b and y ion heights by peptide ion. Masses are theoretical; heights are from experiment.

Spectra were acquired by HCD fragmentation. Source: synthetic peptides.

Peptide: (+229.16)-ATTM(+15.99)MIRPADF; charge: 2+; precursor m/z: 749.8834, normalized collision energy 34
- 781.379(1.0) (b5+)
- 718.388(100.0) (y6+)
- 667.344(5.0) (b10++)
- 525.786(2.0) (b7++)
- 503.303(1.0) (b3+)
- 449.203(3.0) (y4+)
- 402.255(2.0) (b2+)
- 301.207(4.0) (b1+)

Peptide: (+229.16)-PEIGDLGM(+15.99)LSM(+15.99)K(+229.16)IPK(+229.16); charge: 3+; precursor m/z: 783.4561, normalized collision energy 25
- 1058.539(5.0) (b8+)
- 947.051(32.0) (y13++)
- 938.520(92.0) (b13++)
- 890.509(29.0) (y12++)
- 881.978(16.0) (b12++)
- 854.482(8.0) (b6+)
- 804.485(100.0) (y10++)
- 747.943(8.0) (y9++)
- 719.432(4.0) (y8++)
- 645.915(5.0) (y7++)
- 626.371(4.0) (b4+)
- 589.373(15.0) (y6++)
- 586.413(9.0) (y3+)
- 569.350(15.0) (b3+)
- 545.857(7.0) (y5++)
- 473.328(84.0) (y2+)
- 472.339(13.0) (y4++)
- 456.266(26.0) (b2+)
- 376.276(8.0) (y1+)

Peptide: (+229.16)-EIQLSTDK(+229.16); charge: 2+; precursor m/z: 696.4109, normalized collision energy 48
- 1016.546(1.0) (b7+)
- 800.472(2.0) (b5+)
- 792.466(2.0) (y5+)
- 713.440(4.0) (b4+)
- 679.382(6.0) (y4+)
- 600.355(27.0) (b3+)
- 592.350(4.0) (y3+)
- 491.303(6.0) (y2+)
- 472.297(31.0) (b2+)
- 376.276(38.0) (y1+)
- 359.213(100.0) (b1+)

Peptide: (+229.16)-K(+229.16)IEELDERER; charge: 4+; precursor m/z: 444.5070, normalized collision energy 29
- 658.379(2.0) (b7++)
- 593.858(97.0) (b6++)
- 536.344(3.0) (b5++)
- 534.303(3.0) (b9+++)
- 479.802(8.0) (b4++)
- 415.281(3.0) (b3++)
- 409.212(4.0) (y6++)
- 350.760(1.0) (b2++)
- 304.162(1.0) (y2+)
- 295.156(100.0) (y4++)
- 230.635(4.0) (y3++)
- 175.119(3.0) (y1+)

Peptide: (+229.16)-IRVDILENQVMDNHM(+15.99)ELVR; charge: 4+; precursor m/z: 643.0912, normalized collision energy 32
- 1182.704(3.0) (b8+)
- 1160.519(12.0) (y9+)
- 1068.661(2.0) (b7+)
- 1029.478(12.0) (y8+)
- 928.953(7.0) (y15++)
- 914.451(6.0) (y7+)
- 885.474(37.0) (b13++)
- 828.453(55.0) (b12++)
- 800.408(7.0) (y6+)
- 770.940(6.0) (b11++)
- 766.059(5.0) (b17+++)
- 751.348(3.0) (y12++)
- 728.364(14.0) (b16+++)
- 705.419(37.0) (b10++)
- 685.350(5.0) (b15+++)
- 663.349(19.0) (y5+)
- 655.885(100.0) (b9++)
- 636.338(13.0) (b14+++)
- 630.297(7.0) (y10++)
- 591.856(41.0) (b8++)
- 580.763(5.0) (y9++)
- 534.834(27.0) (b7++)
- 516.314(16.0) (y4+)
- 515.243(5.0) (y8++)
- 470.313(19.0) (b6++)
- 457.729(17.0) (y7++)
- 413.771(8.0) (b5++)
- 400.708(14.0) (y6++)
- 387.271(7.0) (y3+)
- 357.229(57.0) (b4++)
- 343.254(6.0) (b1+)
- 274.187(3.0) (y2+)
- 250.181(2.0) (b2++)
- 175.119(22.0) (y1+)

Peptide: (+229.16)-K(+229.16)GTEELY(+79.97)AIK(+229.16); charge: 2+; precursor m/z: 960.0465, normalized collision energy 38
- 1543.817(9.0) (b9+)
- 1430.733(7.0) (b8+)
- 1359.696(6.0) (b7+)
- 1332.665(10.0) (y9+)
- 1275.644(3.0) (y8+)
- 1116.667(14.0) (b6+)
- 1003.582(24.0) (b5+)
- 916.511(10.0) (y5+)
- 874.540(20.0) (b4+)
- 803.427(10.0) (y4+)
- 772.412(5.0) (b9++)
- 745.497(8.0) (b3+)
- 715.870(16.0) (b8++)
- 680.352(17.0) (b7++)
- 644.450(10.0) (b2+)
- 587.428(39.0) (b1+)
- 560.397(22.0) (y3+)
- 558.837(7.0) (b6++)
- 502.295(6.0) (b5++)
- 489.360(23.0) (y2+)
- 376.276(100.0) (y1+)